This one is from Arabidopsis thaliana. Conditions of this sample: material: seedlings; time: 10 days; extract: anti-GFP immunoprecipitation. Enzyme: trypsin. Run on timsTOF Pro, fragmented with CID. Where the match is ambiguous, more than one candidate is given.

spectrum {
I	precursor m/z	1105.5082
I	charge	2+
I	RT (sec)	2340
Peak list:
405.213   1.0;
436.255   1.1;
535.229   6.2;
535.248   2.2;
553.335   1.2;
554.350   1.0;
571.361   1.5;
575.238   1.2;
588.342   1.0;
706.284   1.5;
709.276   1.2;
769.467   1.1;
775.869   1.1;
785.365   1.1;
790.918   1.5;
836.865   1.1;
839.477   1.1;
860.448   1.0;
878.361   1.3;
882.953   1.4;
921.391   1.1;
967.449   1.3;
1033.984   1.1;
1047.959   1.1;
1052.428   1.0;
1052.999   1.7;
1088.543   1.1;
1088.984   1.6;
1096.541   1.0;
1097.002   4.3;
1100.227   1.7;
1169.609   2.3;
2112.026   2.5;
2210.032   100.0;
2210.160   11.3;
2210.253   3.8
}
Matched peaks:
y(3)+ +ETR	405.213
y(6)+ +NHE	785.365
y(10)+	1169.609
b(5)+	575.238
b(6)+ +M	706.284
b(8)+ +AT	878.361
p-NH3++	1097.002
p+	2210.032
Assignment: TDDDKMATYLASLNHEETR (prob. 0.90)
Molecular formula: C91H144N26O36S; Precursor error: +2.8 ppm; Matched intensity: 68%; Stretches of unproven order: T1-K5, A7-T8, L10-L13, N14-E16, E17-R19